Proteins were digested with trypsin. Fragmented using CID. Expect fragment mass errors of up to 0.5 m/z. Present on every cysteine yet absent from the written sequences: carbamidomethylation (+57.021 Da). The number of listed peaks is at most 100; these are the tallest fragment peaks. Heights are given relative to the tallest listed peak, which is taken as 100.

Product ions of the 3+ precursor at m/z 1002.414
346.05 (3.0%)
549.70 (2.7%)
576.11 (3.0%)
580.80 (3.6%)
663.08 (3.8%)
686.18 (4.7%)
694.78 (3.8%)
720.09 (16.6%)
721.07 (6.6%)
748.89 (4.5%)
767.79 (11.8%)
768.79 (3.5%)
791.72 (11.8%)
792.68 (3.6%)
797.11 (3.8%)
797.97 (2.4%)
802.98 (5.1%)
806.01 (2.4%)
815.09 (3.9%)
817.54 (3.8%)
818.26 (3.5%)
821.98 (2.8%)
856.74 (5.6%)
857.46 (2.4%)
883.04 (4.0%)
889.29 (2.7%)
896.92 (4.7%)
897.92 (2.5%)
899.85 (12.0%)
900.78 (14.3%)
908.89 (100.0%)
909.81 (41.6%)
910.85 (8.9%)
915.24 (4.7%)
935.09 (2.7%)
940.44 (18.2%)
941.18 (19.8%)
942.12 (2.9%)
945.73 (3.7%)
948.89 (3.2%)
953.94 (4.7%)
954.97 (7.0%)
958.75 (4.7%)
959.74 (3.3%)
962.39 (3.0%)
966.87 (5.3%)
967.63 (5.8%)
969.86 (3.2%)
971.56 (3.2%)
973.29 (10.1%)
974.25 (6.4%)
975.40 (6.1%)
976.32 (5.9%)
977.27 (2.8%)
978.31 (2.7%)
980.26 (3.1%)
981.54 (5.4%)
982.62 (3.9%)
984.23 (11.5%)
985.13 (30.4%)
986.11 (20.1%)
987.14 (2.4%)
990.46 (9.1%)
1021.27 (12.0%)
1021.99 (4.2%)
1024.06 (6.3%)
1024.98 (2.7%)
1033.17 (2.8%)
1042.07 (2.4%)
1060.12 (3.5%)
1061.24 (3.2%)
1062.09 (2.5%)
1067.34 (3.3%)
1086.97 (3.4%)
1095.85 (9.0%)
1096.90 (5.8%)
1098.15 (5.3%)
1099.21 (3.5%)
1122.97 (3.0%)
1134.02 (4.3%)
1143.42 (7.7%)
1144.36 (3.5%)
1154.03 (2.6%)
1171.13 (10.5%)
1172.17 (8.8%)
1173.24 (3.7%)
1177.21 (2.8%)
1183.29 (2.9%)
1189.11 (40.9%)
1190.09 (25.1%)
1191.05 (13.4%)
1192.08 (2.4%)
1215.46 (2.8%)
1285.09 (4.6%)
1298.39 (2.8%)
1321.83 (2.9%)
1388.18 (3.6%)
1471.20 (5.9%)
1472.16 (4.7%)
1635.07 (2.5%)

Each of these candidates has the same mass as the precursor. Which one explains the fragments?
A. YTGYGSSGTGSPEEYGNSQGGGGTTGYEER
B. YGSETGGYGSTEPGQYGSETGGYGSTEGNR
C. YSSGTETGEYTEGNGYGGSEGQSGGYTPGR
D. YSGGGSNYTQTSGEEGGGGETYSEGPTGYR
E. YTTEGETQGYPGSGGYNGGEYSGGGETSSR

The answer is B, YGSETGGYGSTEPGQYGSETGGYGSTEGNR. How many b and y ions does each candidate match? 4 for A, 23 for B, 4 for C, 3 for D and 4 for E.

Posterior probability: 0.99
Annotation: 346.05 y3, 576.11 y5, 663.08 y6, 720.09 y7, 721.07 y7 M+1, 767.79 y15^2, 797.11 b8-18, 797.97 b8-18 M+1, 815.09 b8, 899.85 y18-18^2, 908.89 y18^2, 940.44 y9, 941.18 b10-18, 942.12 b10-18 M+1, 973.29 y19^2, 1060.12 b11, 1067.34 y21^2, 1095.85 y22^2, 1098.15 y11, 1099.21 y11 M+1, 1171.13 b12-18, 1172.17 b12-18 M+1, 1189.11 b12, 1190.09 b12 M+1, 1285.09 y26^2